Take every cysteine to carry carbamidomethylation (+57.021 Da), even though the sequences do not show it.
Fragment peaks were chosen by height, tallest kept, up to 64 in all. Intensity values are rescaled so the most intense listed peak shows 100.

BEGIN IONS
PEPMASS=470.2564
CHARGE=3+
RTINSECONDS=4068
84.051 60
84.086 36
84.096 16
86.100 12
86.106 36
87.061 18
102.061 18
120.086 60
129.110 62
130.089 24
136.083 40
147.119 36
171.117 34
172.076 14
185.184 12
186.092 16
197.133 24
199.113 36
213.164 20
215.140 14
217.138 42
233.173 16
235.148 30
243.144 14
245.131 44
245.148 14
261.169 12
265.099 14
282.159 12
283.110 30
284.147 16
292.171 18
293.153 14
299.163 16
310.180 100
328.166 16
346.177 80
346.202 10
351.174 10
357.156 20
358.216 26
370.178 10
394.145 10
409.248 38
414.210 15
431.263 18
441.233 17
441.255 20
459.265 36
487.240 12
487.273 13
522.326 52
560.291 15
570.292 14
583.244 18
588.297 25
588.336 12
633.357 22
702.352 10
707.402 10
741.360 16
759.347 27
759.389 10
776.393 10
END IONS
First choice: TPFLENGQLVYK
Conf.: 99%
Formula: C66H101N15O19 | Theoretical neutral mass: 1407.7398 Da | Mass error: +5.4 ppm | Share of listed intensity explained: 43% | Cleavages seen: 10 of 11 | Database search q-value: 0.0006 | Taxon: Helicobacter pylori | Precursor neutral mass: 1407.747 Da
Peak assignments: y1+ (147.119) | y2+ (310.180) | y3+ (409.248) | y4+ (522.326) | y6+ (707.402) | b2+ (199.113) | b3+ (346.177) | b4+ (459.265) | b5+ (588.297) | b6+ (702.352) | b7+ (759.347) | y1-NH3+ (130.089) | y2-H2O+ (292.171) | y2-NH3+ (293.153) | y5-NH3+ (633.357) | b3-H2O+ (328.166) | b4-H2O+ (441.255) | b5-H2O+ (570.292) | b7-H2O+ (741.360) | a2+ (171.117) | a4+ (431.263) | int PFL (358.216)

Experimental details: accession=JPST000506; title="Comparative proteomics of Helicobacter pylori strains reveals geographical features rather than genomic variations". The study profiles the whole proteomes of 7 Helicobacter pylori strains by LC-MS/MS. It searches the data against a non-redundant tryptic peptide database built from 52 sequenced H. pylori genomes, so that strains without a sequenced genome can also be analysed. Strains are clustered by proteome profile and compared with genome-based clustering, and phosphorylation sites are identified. Digestion of the proteins employed trypsin.